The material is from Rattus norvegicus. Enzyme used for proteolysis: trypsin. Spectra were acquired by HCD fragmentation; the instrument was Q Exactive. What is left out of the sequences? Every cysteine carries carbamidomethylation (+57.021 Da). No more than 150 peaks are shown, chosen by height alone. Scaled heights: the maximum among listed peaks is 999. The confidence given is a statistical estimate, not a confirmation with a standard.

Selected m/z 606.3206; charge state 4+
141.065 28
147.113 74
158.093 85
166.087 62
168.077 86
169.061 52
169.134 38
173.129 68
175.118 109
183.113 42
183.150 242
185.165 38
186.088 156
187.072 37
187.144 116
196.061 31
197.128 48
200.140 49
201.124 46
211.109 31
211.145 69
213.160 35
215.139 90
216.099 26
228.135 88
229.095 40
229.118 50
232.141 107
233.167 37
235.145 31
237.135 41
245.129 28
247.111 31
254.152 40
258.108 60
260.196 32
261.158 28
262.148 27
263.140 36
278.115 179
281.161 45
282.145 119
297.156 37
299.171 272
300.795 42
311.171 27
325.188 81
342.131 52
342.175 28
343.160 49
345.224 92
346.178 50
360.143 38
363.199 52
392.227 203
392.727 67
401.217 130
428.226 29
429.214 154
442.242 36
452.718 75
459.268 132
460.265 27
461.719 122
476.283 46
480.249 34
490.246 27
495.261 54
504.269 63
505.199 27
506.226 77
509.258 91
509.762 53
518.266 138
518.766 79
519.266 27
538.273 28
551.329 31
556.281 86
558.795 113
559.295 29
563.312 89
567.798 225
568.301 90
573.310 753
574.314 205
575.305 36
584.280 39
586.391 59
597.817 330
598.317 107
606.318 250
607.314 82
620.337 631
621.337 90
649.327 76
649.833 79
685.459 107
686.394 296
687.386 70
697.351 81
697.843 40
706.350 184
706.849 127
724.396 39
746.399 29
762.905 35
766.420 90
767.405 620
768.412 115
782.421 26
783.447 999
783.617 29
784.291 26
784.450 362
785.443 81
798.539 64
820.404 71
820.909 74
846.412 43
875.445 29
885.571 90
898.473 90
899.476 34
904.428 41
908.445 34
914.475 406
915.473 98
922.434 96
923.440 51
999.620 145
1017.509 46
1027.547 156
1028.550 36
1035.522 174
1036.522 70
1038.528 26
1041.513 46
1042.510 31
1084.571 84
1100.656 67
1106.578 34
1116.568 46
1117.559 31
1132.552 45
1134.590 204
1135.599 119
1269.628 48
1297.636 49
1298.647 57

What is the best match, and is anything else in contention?
1. EGAIHREEIVYNLDPLNNLGR (prob. 99%)

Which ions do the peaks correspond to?
158.09 (y1-NH3), 169.06 (b2-H2O), 175.12 (y1), 183.15 (internal PL-CO), 185.17 (internal IV-CO), 187.07 (b2), 200.14 (internal NL-CO), 201.12 (internal LD-CO), 211.15 (internal PL), 213.16 (internal IV), 228.14 (internal NL), 229.10 (internal NN), 229.12 (internal LD), 232.14 (y2), 235.15 (internal VY-CO), 258.11 (b3), 263.14 (internal VY), 278.12 (internal YN), 325.19 (internal PLN), 342.18 (internal LNN), 343.16 (internal NLD), 345.22 (y3), 392.23 (y7²⁺), 392.73 (y7²⁺ isotope), 442.24 (y4-NH3), 452.72 (b8-H2O²⁺), 459.27 (y4), 461.72 (b8²⁺), 490.25 (b5-H2O), 506.23 (internal YNLD), 509.26 (b9-H2O²⁺), 509.76 (b9-H2O²⁺ isotope), 518.27 (b9²⁺), 518.77 (b9²⁺ isotope), 519.27 (b9²⁺ 2nd isotope), 556.28 (y5-NH3), 558.80 (b10-H2O²⁺), 559.30 (b10-H2O²⁺ isotope), 567.80 (b10²⁺), 568.30 (b10²⁺ isotope), 573.31 (y5), 574.31 (y5 isotope), 606.32 (prec⁴⁺), 649.33 (b11²⁺), 649.83 (b11²⁺ isotope), 686.39 (y6), 697.35 (b12-H2O²⁺), 697.84 (b12-NH3²⁺), 706.35 (b12²⁺), 706.85 (b12²⁺ isotope), 766.42 (y7-NH3), 783.45 (y7), 784.45 (y7 isotope), 820.40 (b14²⁺), 820.91 (b14²⁺ isotope), 898.47 (y8), 899.48 (y8 isotope), 904.43 (b8-H2O), 922.43 (b8), 923.44 (b8 isotope), 1017.51 (b9-H2O), 1035.52 (b9), 1036.52 (b9 isotope), 1116.57 (b10-H2O), 1134.59 (b10), 1135.60 (b10 isotope), 1297.64 (b11), 1298.65 (b11 isotope)

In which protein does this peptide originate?
Complement C4 (C4, P08649), residues 931 to 951 (not unique: other genes encoding it, 2).

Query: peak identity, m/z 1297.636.
At m/z 1297.636: b11, corresponding to the first 11 residues (EGAIHREEIVY), charge 1+.

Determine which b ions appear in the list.
b2, b3, b8, b9, b10, b11, b12 and b14.